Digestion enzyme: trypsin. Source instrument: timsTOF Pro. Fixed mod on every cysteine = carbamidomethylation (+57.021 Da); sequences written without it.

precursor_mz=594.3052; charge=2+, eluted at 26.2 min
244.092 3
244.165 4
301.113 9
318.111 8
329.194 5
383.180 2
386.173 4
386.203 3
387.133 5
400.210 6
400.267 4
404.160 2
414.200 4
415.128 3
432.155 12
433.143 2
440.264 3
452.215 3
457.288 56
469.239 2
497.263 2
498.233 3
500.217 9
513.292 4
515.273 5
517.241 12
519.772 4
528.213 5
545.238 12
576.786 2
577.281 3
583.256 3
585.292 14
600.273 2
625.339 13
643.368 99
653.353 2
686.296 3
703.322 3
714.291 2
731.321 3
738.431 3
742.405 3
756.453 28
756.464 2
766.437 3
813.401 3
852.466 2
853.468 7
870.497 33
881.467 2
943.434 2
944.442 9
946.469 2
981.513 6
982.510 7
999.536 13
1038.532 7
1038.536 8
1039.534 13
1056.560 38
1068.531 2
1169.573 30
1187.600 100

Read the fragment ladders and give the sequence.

The precursor has m/z 594.3052 and charge 2+, which gives a neutral mass of 1186.596 Da.

y fragments, read from the C-terminus, starting with one water and one proton (19.018):
y2 244.165: +225.147 = possibly K + P
y3 400.267: +156.102 = R
y4 457.288: +57.021 = G
y5 643.368: +186.080 = W
y6 756.453: +113.085 = L/I
y7 870.497: +114.044 = N
y8 999.536: +129.039 = E
y9 1056.560: +57.024 = G
MH+ - last y ion: 131.04 = M

The b series goes from the N-terminus, and its starting value is a proton (1.007):
b(n) 318.111: +317.104 = possibly M + W
b(n) 432.155: +114.044 = N
b(n) 545.238: +113.083 = L/I
b(n) 731.321: +186.083 = W
b(n) 944.442: +213.121 = possibly G + R, or N + V
Gap from the last b ion to MH+ - H2O: 225.15 = possibly K + P

Combined: MGENLWGR{225.147}. These steps give only the mass of each gap. L is written for L/I.

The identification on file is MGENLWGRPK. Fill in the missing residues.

The gap of 225.147 is PK, calculated 225.148.
The peptide's calculated mass is 1186.592 Da.

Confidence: confident
Assigned peaks:
m/z 244.092: internal EN
m/z 244.165: y(2)
m/z 301.113: internal GEN
m/z 318.111: b(3)
m/z 400.210: internal WGR
m/z 400.267: y(3)
m/z 404.160: a(4)
m/z 414.200: internal GENL
m/z 415.128: b(4)-NH3
m/z 432.155: b(4)
m/z 440.264: y(4)-NH3
m/z 457.288: y(4)
m/z 497.263: internal WGRP
m/z 513.292: internal LWGR
m/z 517.241: a(5)
m/z 528.213: b(5)-NH3
m/z 545.238: b(5)
m/z 585.292: p-H2O++
m/z 643.368: y(5)
m/z 703.322: a(6)
m/z 714.291: b(6)-NH3
m/z 731.321: b(6)
m/z 756.453: y(6)
m/z 853.468: y(7)-NH3
m/z 870.497: y(7)
m/z 944.442: b(8)
m/z 982.510: y(8)-NH3
m/z 999.536: y(8)
m/z 1039.534: y(9)-NH3
m/z 1056.560: y(9)
m/z 1187.600: p